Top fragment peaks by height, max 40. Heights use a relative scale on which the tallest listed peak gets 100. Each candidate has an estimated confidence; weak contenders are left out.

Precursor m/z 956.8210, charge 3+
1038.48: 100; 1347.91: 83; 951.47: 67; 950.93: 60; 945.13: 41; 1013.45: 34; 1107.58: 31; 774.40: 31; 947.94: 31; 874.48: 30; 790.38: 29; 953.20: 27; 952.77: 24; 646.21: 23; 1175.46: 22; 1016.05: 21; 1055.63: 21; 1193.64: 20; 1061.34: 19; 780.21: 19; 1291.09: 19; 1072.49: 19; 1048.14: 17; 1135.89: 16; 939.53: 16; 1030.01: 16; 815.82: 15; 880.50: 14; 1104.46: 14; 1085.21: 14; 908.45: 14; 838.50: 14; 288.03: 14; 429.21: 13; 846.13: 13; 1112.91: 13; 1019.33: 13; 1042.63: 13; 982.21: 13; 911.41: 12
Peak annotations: 288.03 -> y2 | 646.21 -> y5 | 774.40 -> y6 | 1061.34 -> y9 | 1016.05 -> y18^2 | 1072.49 -> y19^2 | 1107.58 -> y20^2 | 1193.64 -> y22^2 | 838.50 -> b9 | 951.47 -> b10 | 790.38 -> b16^2 | 1048.14 -> b21^2 | 1291.09 -> b25^2 | 1347.91 -> b26^2 | 953.20 -> b19-H2O^2 | 950.93 -> precursor-H2O^3
Peptide: ALNALNGALLDELAQ[Deamidated]ALDDTAQNEDIR
Probability correct: 55%
Also possible: ALNALN[Deamidated]GALLDELAQALDDTAQNEDIR (25%); ALNALNGALLDELAQALDDTAQNEDIR as its M+1 isotope (5%)
Deamidation and a 13C precursor both add about 1 Da.
Protein match: Enoyl-CoA hydratase/isomerase (dsmv_0918, S7U6C0)
Residues: 24-50
Measured neutral mass: 2867.441 Da

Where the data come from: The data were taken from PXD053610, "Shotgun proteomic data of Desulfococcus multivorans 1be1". The biological source of the sample is Desulfococcus multivorans DSM 2059. Experimental condition: strain: 1be1 (DSM 2059); material: cells; extract: whole-cell lysate, tryptic digest (soluble proteins, shotgun). Digested with trypsin. Measurements were performed with Bruker Daltonics amaZon series as the instrument. Expect fragment mass errors of up to 0.5 m/z.